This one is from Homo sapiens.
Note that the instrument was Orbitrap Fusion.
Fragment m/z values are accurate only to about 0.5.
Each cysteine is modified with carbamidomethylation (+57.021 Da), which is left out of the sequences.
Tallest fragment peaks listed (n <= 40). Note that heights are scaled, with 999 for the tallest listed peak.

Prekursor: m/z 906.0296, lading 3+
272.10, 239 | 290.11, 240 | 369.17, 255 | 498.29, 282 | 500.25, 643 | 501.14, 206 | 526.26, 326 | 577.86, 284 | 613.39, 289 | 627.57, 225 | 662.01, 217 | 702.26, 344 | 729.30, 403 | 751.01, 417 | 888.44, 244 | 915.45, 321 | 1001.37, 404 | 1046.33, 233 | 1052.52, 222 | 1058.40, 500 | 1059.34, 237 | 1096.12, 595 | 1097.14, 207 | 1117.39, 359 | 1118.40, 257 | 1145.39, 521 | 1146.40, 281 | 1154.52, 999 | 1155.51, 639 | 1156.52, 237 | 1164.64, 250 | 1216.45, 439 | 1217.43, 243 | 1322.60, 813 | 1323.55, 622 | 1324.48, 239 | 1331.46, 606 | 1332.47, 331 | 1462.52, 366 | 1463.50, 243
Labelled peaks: y2+ at 272.10 | y3+ at 369.17 | y4+ at 500.25 | y6+ at 702.26 | y9+ at 1001.37 | y10+ at 1058.40 | y11+ at 1145.39 | y12+ at 1216.45 | y13+ at 1331.46 | y14+ at 1462.52 | y21++ at 1052.52 | y22++ at 1096.12 | y23++ at 1164.64 | b3+ at 290.11 | b5+ at 526.26 | b6+ at 613.39 | b11+ at 1046.33 | b12+ at 1117.39 | b13++ at 627.57 | b15++ at 751.01 | a8+ at 729.30 | y4+ M+1 at 501.14 | y10+ M+1 at 1059.34 | b12+ M+1 at 1118.40 | y11+ M+1 at 1146.40 | y12+ M+1 at 1217.43 | y13+ M+1 at 1332.47 | y14+ M+1 at 1463.50
Sequences that fit: {"SSDVHSSGSSDAHMDASGPSDSDMPSR[Label:13C(6)15N(4)]": "99%"}
PTMs: a heavy SILAC label on R27 | Molecular formula: C97[13C]6H160N30[15N]4O48S2 | Calculated monoisotopic mass: 2715.0648 Da | Error: +0.8 ppm | Protein's organism: Homo sapiens | Measured neutral mass: 2715.067 Da | Order taken from the database: S1-D3, S7-D11, P19-D21, S22-D23, S26-R27